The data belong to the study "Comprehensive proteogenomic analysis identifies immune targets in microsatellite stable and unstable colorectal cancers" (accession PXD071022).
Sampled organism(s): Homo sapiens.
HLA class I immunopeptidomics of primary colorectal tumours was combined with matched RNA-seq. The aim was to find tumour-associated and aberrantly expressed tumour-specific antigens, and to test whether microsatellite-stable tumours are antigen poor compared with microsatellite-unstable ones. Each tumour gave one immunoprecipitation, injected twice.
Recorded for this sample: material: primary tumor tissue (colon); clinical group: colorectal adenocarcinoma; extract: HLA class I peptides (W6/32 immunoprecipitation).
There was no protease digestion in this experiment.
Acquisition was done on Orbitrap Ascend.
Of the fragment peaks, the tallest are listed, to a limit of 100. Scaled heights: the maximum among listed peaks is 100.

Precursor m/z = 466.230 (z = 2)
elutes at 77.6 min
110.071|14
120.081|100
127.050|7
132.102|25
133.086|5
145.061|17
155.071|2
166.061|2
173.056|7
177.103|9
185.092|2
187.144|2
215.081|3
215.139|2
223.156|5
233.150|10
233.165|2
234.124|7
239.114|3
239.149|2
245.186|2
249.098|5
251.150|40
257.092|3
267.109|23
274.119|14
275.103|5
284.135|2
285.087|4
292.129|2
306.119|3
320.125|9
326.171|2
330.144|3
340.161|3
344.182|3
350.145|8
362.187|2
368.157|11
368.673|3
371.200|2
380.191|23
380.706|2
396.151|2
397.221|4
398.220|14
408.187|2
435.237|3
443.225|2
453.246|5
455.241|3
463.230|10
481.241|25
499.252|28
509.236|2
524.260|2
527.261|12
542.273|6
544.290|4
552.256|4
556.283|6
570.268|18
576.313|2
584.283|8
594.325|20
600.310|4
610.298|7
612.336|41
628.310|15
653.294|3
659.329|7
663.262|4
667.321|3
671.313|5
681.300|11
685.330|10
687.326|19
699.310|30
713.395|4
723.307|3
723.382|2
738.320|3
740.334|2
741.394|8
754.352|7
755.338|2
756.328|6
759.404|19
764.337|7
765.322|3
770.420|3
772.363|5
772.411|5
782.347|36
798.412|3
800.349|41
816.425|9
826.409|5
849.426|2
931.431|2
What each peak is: immonium H = 110.071 | immonium F = 120.081 | y_1 = 132.102 | a_2 = 145.061 | b_2 = 173.056 | y_2-18 = 215.139 | internal-LH-28 = 223.156 | y_2 = 233.150 | internal-HE-28 = 239.114 | internal-HE-18 = 249.098 | internal-LH = 251.150 | internal-HE = 267.109 | a_3 = 292.129 | b_3 = 320.125 | y_3-18 = 344.182 | internal-HET-18 = 350.145 | internal-HET = 368.157 | y_6-18^2+ = 371.200 | internal-LHE = 380.191 | internal-FLH = 398.220 | internal-GFLH = 455.241 | y_4-18 = 481.241 | y_4 = 499.252 | internal-FLHE = 527.261 | a_5 = 542.273 | b_5-18 = 552.256 | b_5 = 570.268 | y_5-18 = 594.325 | y_5 = 612.336 | a_6 = 671.313 | b_6-18 = 681.300 | b_6 = 699.310 | y_6-18 = 741.394 | y_6 = 759.404 | b_7-18 = 782.347 | y_7-18 = 798.412 | y_7 = 816.425
Candidates, best first:
* DGFLHETL (99%)
Molecular formula: C42H62N10O14 | Bonds covered: 7 of 7 | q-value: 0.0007 | Source protein: Protein FRG1 (FRG1, Q14331) | Protein's organism: Homo sapiens | Observed mass: 930.445 Da